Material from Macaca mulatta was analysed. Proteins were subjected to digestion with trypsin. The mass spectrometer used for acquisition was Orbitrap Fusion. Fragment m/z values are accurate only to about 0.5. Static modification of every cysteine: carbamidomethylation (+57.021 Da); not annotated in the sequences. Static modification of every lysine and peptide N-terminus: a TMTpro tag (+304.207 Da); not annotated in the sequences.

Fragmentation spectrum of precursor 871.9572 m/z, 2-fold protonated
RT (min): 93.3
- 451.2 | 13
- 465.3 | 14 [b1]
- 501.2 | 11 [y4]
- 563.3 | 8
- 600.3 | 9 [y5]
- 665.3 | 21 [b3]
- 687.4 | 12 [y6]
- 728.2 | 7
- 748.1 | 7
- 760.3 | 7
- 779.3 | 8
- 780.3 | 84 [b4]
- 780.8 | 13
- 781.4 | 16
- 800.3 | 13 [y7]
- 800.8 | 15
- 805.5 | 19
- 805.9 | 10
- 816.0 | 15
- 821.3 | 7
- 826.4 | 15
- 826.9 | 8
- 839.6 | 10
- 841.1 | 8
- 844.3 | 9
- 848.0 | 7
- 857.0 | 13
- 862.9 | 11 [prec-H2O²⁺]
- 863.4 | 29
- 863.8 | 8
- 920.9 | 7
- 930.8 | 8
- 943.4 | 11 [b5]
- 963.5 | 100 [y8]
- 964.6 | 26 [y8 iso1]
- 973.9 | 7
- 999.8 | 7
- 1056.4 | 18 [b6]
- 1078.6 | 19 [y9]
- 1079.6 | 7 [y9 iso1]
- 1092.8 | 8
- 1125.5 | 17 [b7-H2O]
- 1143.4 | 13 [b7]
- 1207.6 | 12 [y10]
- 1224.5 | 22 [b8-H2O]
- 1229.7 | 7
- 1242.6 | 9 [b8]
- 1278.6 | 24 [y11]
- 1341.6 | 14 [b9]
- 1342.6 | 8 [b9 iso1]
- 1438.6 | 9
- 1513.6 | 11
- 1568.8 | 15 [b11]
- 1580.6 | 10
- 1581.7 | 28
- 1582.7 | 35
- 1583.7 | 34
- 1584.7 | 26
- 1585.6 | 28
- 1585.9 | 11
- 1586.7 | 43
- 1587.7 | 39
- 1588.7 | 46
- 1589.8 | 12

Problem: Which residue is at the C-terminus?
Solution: It is arginine (R).

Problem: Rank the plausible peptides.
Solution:
#1 CAEDYLSVVLNR	99%

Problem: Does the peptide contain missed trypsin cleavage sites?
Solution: There are none.